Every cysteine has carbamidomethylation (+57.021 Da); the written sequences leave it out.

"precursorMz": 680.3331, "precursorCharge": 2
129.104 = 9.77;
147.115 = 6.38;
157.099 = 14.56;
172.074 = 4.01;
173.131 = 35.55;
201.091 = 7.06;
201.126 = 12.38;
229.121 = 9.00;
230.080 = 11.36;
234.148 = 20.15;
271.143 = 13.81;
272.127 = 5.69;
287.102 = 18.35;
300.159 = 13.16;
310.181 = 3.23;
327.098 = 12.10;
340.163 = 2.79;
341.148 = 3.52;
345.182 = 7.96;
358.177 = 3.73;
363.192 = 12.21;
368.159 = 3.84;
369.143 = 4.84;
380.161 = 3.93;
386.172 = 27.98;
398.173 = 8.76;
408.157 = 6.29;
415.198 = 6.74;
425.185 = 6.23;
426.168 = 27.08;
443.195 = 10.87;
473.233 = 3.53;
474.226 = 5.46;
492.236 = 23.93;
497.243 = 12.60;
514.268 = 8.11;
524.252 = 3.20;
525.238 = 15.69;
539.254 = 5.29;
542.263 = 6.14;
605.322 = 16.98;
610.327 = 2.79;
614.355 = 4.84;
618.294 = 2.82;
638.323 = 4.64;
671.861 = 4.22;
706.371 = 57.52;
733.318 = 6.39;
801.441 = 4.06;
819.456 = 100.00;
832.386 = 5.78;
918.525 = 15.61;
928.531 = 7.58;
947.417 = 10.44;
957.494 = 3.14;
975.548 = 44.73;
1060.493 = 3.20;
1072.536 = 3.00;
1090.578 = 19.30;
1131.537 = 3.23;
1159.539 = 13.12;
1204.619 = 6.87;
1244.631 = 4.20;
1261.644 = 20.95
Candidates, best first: {"IDALDVDEAQDR": "90%"}
Formula: C55H90N16O24 | Intensity explained: 8% | Bond coverage: 6 of 11 | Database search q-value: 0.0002 | Precursor neutral mass: 1358.652 Da | Residues whose order the peaks leave open: I1-D2, E8-R12
Fragment ions: y5 = 618.294, y6 +D = 733.318, y7 +V = 832.386, y8 +D = 947.417, y9 +L = 1060.493, y10 +A = 1131.537, b2 +ID = 229.121, b3 +A = 300.159, a2 = 201.126

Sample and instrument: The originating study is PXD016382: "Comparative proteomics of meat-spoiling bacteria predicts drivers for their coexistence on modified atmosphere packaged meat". Sample details: material: bacterial cells; medium: meat simulation medium; time: exponential growth phase. Enzyme used for proteolysis: trypsin. Acquired on Q Exactive HF-X with HCD.